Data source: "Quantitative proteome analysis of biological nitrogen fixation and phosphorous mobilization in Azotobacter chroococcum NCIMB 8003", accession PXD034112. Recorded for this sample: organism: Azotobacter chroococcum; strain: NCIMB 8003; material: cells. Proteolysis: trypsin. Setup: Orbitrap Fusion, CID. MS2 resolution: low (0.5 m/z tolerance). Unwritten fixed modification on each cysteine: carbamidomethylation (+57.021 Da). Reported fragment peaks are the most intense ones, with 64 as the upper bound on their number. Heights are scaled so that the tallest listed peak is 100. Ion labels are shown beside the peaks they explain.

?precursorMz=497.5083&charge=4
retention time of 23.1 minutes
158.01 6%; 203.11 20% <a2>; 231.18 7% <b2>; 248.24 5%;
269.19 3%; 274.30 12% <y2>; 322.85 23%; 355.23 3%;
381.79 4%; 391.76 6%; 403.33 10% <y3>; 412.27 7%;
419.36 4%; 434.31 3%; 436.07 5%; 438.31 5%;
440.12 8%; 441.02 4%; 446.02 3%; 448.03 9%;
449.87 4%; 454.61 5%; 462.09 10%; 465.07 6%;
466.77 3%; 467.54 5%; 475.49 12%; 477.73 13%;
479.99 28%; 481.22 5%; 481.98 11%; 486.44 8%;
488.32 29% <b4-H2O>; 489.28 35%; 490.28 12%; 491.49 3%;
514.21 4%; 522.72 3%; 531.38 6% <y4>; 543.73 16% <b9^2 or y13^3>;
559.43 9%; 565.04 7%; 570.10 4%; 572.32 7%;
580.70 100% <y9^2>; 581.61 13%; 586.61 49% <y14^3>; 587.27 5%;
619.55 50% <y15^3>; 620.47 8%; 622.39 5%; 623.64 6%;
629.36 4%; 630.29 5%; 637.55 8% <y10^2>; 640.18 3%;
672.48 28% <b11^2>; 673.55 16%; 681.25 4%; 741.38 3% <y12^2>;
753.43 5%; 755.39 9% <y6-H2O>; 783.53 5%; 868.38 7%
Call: MVQM[Oxidation]HANTREEIKEVR (fair); alternatively M[Oxidation]VQMHANTREEIKEVR (speculative)
The peaks do not settle the modification site.